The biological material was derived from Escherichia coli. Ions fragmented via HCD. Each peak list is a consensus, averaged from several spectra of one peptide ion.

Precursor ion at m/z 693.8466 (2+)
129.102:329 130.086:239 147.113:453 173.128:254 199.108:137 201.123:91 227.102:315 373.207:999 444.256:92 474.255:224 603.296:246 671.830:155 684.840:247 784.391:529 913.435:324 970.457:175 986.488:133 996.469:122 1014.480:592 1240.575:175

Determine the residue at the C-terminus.
The residue is lysine (K).

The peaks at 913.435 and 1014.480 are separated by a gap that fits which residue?
A residue mass of 101.048, that of threonine (T), matches the observed gap of 101.045.

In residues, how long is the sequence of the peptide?
It has 13 residues.

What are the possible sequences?
1. TVSRAPGDETPEK (almost certain, 99%)

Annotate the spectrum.
  129.102 y1-H2O+
  130.086 y1-NH3+
  147.113 y1+
  173.128 a2+
  199.108 TP internal
  201.123 b2+
  227.102 PE internal
  373.207 y3+
  444.256 b4+
  474.255 y4+
  603.296 y5+
  684.840 precursor-H2O++
  784.391 b8+
  913.435 b9+
  986.488 a10+
  996.469 b10-H2O+
  1014.480 b10+
  1240.575 b12+

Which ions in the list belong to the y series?
y1, y3, y4 and y5.

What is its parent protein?
Uncharacterized tRNA/rRNA methyltransferase YfiF (yfiF, P0AGJ5), residues 71 to 83.

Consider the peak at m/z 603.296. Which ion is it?
m/z 603.296 represents y5+, namely the last 5 residues (ETPEK), charge 1+.

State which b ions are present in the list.
b2, b4, b8, b9, b10 and b12.